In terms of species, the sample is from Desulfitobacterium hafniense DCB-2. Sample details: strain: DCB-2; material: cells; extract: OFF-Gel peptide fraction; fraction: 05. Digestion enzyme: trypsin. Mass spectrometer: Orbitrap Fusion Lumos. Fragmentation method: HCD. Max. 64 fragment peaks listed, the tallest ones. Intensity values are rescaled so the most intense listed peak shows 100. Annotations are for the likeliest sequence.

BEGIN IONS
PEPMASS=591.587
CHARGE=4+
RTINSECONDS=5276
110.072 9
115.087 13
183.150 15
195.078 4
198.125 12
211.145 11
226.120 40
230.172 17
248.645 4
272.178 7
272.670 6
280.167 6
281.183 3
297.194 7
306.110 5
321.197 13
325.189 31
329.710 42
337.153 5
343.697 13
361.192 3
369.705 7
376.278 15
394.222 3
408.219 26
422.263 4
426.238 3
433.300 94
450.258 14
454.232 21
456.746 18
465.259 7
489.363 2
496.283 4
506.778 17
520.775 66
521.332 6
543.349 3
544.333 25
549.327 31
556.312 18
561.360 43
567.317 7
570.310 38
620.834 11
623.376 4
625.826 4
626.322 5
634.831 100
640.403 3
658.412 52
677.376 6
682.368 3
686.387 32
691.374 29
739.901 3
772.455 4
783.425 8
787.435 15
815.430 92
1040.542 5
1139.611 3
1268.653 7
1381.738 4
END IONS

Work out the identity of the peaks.
H immonium = 110.072, int(LP-CO) = 183.150, int(PQ-CO) = 198.125, int(LP) = 211.145, int(PQ) = 226.120, intact tag = 230.172, y3-NH3²⁺ = 272.670, y3²⁺ = 281.183, y4-NH3²⁺ = 321.197, int(PQV) = 325.189, y4²⁺ = 329.710, b4²⁺ = 343.697, y1 = 376.278, b5²⁺ = 408.219, a2 = 422.263, y2 = 433.300, b2 = 450.258, int(EPQV) = 454.232, b6²⁺ = 456.746, b7²⁺ = 520.775, a3 = 521.332, y3-H2O = 543.349, y3-NH3 = 544.333, b3 = 549.327, y3 = 561.360, int(PQVEL) = 567.317, b8²⁺ = 570.310, b9-H2O²⁺ = 625.826, b9-NH3²⁺ = 626.322, b9²⁺ = 634.831, y4-H2O = 640.403, y4 = 658.412, b10-H2O²⁺ = 682.368, b4 = 686.387, b10²⁺ = 691.374, b11²⁺ = 739.901, y5 = 772.455, b12-H2O²⁺ = 787.435, b5 = 815.430, b7 = 1040.542, b8 = 1139.611, b9 = 1268.653, b10 = 1381.738

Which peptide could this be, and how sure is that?
- [+229.1629]-GYVHEPQVELPLNPQGK[+229.1629] [99%]

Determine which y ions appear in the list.
y1, y2, y3, y4 and y5.

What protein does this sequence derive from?
33 kDa chaperonin (hslO, B8FS68), residues 92 to 108.

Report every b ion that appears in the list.
b2, b3, b4, b5, b6, b7, b8, b9, b10 and b11.